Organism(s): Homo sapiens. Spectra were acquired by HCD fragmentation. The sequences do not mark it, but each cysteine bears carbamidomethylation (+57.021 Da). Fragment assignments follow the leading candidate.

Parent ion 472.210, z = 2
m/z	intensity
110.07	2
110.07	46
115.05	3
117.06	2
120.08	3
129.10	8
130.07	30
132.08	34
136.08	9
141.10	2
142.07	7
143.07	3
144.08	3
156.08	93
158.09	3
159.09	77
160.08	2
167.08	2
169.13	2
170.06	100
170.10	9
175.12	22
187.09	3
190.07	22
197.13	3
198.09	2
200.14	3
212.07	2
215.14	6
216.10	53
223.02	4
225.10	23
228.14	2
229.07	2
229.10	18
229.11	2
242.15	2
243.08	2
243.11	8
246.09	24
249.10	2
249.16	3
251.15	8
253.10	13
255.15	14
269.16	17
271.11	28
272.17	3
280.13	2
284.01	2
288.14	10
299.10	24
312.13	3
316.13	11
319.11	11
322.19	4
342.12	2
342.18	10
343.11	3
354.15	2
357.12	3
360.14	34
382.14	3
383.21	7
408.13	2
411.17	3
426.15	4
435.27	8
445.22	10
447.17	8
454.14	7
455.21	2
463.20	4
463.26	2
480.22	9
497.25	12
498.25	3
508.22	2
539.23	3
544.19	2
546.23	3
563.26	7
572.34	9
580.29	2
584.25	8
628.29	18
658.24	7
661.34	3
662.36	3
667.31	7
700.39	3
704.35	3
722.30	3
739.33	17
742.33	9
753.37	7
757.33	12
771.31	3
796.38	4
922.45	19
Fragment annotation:
mz,ion
156.08,y1
269.16,y2
383.21,y3
497.25,y4
628.29,y5
757.33,y6
316.13,b2
447.17,b3
251.15,y2-H2O
480.22,y4-NH3
739.33,y6-H2O
544.19,b4-NH3
658.24,b5-NH3
771.31,b6-NH3
288.14,a2
342.18,internal NNI
360.14,internal MNN
110.07,Imm-H
159.09,Imm-W
First choice: WEMNNIH - 99%
Modifications: none
Theoretical neutral mass: 942.4018 Da
Share of listed intensity explained: 37%
Species: Homo sapiens
Order not shown by the fragments: none